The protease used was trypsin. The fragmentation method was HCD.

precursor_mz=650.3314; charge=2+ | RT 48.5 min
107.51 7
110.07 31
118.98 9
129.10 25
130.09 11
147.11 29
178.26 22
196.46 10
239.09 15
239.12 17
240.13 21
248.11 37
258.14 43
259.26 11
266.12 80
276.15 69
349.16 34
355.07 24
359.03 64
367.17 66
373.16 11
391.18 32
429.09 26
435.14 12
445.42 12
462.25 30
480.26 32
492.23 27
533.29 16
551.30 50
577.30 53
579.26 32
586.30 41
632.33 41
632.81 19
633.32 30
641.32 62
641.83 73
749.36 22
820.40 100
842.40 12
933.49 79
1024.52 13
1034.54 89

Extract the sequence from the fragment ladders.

Precursor neutral mass is 1298.648 Da (m/z 650.3314, charge state 2+).

Reading the y ions from the C-terminus, with water plus a proton (19.018) as the start:
y1 147.11: +128.09 = K
y2 276.15: +129.04 = E
y3 391.18: +115.03 = D
y4 492.23: +101.05 = T
y5 579.26: +87.03 = S
y7 749.36: +170.10 = maybe A + V, or G + L/I; order not shown
y8 820.40: +71.04 = A
y9 933.49: +113.09 = L/I
y10 1034.54: +101.05 = T
MH+ exceeds the last y ion by 265.12, corresponding to maybe H + Q; order not shown

The b ions, taken from the N-terminus, build up from a proton (1.007):
b 266.12: +265.11 = maybe H + Q; order not shown
b 367.17: +101.05 = T
b 480.26: +113.09 = L/I
b 551.30: +71.04 = A

The steps fix [265.11 Da]TLA[170.10 Da]STDEK, where a mass stands for residues that they leave open. Any L could be I.

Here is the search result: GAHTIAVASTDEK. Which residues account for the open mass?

265.11 = GAH (calculated 265.117)
170.10 = VA (calculated 170.106)
Peptide mass: 1298.647 Da (calculated).

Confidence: very high
Ion assignments: 820.40 [y8] | 1034.54 [y10] | 266.12 [b3] | 933.49 [y9] | 641.83 [parent-18^2+ M+1] | 276.15 [y2] | 367.17 [b4] | 641.32 [parent-18^2+] | 577.30 [y11-18^2+] | 551.30 [b6] | 258.14 [y2-18] | 586.30 [y11^2+] | 248.11 [b3-18] | 349.16 [b4-18] | 391.18 [y3] | 480.26 [b5] | 579.26 [y5] | 110.07 [immonium H] | 462.25 [b5-18] | 147.11 [y1] | 492.23 [y4] | 129.10 [y1-18] | 749.36 [y7] | 239.12 [internal-HT] | 533.29 [b6-18] | 130.09 [y1-17]